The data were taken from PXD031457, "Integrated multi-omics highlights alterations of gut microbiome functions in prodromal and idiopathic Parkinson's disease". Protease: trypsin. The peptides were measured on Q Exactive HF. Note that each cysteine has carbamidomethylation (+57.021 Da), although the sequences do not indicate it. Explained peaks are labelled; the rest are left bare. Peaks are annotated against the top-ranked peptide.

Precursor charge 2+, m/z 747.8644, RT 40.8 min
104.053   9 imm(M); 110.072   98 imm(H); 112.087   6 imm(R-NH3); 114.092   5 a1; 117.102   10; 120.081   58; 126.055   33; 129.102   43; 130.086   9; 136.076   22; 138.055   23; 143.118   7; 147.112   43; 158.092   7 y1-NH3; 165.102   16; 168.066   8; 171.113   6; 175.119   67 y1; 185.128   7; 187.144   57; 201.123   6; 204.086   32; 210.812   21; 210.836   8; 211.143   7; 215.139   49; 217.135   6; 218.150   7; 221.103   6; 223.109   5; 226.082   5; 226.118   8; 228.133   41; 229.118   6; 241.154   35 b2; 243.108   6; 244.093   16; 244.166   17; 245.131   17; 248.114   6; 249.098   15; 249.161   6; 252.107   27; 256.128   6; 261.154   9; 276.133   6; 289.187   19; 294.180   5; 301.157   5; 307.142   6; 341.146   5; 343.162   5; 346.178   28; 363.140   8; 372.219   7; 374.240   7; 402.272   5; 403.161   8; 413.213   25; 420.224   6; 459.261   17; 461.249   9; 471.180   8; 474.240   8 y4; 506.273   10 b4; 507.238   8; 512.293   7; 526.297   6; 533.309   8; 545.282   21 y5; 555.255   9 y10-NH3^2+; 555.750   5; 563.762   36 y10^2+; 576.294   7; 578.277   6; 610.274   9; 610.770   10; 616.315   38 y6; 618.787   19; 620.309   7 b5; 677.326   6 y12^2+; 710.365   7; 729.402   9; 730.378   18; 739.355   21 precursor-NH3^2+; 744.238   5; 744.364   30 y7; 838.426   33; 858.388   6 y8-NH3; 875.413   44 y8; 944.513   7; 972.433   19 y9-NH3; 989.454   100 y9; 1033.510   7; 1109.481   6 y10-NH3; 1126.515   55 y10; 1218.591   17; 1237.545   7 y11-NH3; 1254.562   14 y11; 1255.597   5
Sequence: [+42.0106]-VVQHNMQAANANR
Confidence in the match: 99%
Alternative assignments: none
Elemental formula: C60H99N23O20S; Monoisotopic mass: 1493.7157 Da; Explained intensity: 39%; Cleavages seen: 10 of 12; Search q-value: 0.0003; Precursor neutral mass: 1493.714 Da